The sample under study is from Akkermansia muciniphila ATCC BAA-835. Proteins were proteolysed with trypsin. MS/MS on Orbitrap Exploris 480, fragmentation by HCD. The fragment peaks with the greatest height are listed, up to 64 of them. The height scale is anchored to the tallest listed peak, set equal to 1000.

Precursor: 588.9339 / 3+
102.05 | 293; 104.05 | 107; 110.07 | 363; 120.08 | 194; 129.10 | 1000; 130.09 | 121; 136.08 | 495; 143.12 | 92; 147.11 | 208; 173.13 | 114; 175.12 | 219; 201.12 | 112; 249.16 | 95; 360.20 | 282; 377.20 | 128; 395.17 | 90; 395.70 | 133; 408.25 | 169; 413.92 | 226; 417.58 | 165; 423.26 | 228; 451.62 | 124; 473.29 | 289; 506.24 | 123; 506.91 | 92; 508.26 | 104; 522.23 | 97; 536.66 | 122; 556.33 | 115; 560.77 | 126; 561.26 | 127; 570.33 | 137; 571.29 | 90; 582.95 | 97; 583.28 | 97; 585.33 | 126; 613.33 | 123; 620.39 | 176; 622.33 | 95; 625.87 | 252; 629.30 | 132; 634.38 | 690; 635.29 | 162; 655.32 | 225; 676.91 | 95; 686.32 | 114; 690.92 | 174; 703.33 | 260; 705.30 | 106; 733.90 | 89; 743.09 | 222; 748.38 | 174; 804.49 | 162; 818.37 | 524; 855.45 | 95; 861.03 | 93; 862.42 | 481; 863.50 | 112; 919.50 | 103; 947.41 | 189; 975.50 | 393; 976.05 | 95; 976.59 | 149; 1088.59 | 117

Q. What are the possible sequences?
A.
#1 IGEHAFYEDDDLNAR	almost certain, 99%

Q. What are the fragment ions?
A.
mz,ion
102.05,immonium E
110.07,immonium H
120.08,immonium F
136.08,immonium Y
143.12,a2
175.12,y1
360.20,y3
395.17,GEHA internal
473.29,y4
508.26,b5
571.29,y5-NH3
655.32,b6
686.32,y6-NH3
703.33,y6
818.37,b7
947.41,b8
Probable co-eluting peptide: KYLLKDKAGIHIINLEETEK (4+, m/z 589.59): y1 147.11, y3 377.20, y4 506.24, y5 635.29, y6 748.38, y7 862.42, y8 975.50, y9 1088.59